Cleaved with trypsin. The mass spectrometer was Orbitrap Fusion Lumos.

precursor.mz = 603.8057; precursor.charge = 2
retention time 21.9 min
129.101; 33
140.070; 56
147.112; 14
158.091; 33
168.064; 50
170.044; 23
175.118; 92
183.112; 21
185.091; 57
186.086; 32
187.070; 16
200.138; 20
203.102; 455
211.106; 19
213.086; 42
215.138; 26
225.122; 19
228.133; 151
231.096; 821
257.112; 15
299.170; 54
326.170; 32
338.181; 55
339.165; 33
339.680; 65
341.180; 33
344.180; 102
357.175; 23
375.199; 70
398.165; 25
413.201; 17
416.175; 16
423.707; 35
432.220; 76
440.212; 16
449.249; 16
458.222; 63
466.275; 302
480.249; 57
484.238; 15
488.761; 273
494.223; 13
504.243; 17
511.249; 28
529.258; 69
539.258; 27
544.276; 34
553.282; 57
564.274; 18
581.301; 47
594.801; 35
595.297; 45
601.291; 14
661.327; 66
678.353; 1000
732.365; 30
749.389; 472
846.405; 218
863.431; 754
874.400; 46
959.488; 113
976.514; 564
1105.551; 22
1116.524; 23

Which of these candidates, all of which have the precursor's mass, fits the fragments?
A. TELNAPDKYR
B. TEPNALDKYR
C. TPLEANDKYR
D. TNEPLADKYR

TELNAPDKYR, choice A.

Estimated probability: 99%
Peak labels: 158.091 -> y1-NH3; 175.118 -> y1; 186.086 -> internal-NA; 200.138 -> internal-LN-CO; 203.102 -> a2; 213.086 -> b2-H2O; 228.133 -> internal-LN; 231.096 -> b2; 299.170 -> internal-LNA; 326.170 -> b3-H2O; 338.181 -> y2; 339.165 -> internal-ELN-H2O; 339.680 -> y5²⁺; 341.180 -> internal-PDK; 344.180 -> b3; 357.175 -> internal-ELN; 375.199 -> y6²⁺; 398.165 -> internal-NAPD; 423.707 -> y7-NH3²⁺; 432.220 -> y7²⁺; 440.212 -> b4-H2O; 449.249 -> y3-NH3; 458.222 -> b4; 466.275 -> y3; 480.249 -> y8-NH3²⁺; 488.761 -> y8²⁺; 504.243 -> internal-PDKY; 511.249 -> b5-H2O; 529.258 -> b5; 544.276 -> y9-H2O²⁺; 553.282 -> y9²⁺; 564.274 -> y4-NH3; 581.301 -> y4; 594.801 -> parent-H2O²⁺; 595.297 -> parent-NH3²⁺; 661.327 -> y5-NH3; 678.353 -> y5; 732.365 -> y6-NH3; 749.389 -> y6; 846.405 -> y7-NH3; 863.431 -> y7; 959.488 -> y8-NH3; 976.514 -> y8; 1105.551 -> y9